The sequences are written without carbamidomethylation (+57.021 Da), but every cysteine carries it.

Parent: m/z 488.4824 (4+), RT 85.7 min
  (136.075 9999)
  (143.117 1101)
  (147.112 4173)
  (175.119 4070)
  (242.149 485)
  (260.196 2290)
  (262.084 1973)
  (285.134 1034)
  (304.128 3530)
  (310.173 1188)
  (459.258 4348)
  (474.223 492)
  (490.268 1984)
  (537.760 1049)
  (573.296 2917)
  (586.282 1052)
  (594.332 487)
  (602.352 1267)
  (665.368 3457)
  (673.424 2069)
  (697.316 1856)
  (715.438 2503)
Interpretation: SRTEVKDEEYQEFYK, 90%
Molecular formula: C86H127N21O31
Theoretical neutral mass: 1949.9007 Da
Precursor error: -0.1 ppm
Bonds covered: 6 of 14
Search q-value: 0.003
Taxon: Pseudomonas putida
Peak assignments:
  (136.075 9999) immonium Y
  (143.117 1101) n/a
  (147.112 4173) y1
  (175.119 4070) n/a
  (242.149 485) n/a
  (260.196 2290) n/a
  (262.084 1973) n/a
  (285.134 1034) y4-NH3++
  (304.128 3530) n/a
  (310.173 1188) y2
  (459.258 4348) n/a
  (474.223 492) b4
  (490.268 1984) n/a
  (537.760 1049) b9++
  (573.296 2917) b5
  (586.282 1052) y4
  (594.332 487) n/a
  (602.352 1267) n/a
  (665.368 3457) n/a
  (673.424 2069) n/a
  (697.316 1856) y5-NH3
  (715.438 2503) n/a

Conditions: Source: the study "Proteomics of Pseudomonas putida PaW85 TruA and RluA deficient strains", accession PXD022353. The sample originates from Pseudomonas putida KT2440. Recorded for this sample: strain: PaW85 (KT2440 isogenic); material: whole cells; genotype: rluA deletion; medium: M9 glucose + casamino acids; time: mid-log phase. The proteins were cleaved with trypsin. Mass spectrometer used: LTQ Orbitrap XL.